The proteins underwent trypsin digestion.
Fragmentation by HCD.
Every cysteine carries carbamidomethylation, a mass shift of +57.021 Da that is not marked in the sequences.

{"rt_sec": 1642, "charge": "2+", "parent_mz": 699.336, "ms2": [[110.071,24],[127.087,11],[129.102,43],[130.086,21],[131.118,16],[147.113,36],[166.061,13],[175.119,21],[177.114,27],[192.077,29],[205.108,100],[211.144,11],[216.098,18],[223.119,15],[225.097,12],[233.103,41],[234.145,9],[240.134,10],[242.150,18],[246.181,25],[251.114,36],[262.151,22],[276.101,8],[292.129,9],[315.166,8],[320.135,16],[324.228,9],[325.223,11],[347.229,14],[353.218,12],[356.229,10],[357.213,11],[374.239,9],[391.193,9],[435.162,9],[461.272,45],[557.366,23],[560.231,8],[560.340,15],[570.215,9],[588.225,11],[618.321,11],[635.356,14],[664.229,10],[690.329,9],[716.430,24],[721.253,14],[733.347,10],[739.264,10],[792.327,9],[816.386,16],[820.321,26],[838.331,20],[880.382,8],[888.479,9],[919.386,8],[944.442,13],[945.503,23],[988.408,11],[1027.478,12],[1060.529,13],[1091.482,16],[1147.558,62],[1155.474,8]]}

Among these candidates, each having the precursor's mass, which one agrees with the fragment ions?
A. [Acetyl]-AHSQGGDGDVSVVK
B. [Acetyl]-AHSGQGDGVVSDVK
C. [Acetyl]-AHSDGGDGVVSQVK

C
Matched fragment ions of the b and y series: 5 for A, 5 for B and 13 for C.

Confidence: 0.99
Annotated peaks:
  110.071 immonium H
  129.102 y1-H2O
  130.086 y1-NH3
  147.113 y1
  216.098 int SQ
  223.119 a2
  225.097 int HS
  233.103 b2-H2O
  246.181 y2
  251.114 b2
  315.166 int VSQ
  320.135 b3-H2O
  356.229 y3-H2O
  357.213 y3-NH3
  374.239 y3
  435.162 b4-H2O
  461.272 y4
  560.340 y5
  664.229 b7-H2O
  690.329 parent-H2O^2+
  716.430 y7
  721.253 b8-H2O
  739.264 b8
  820.321 b9-H2O
  838.331 b9
  888.479 y9
  919.386 b10-H2O
  945.503 y10
  1060.529 y11
  1147.558 y12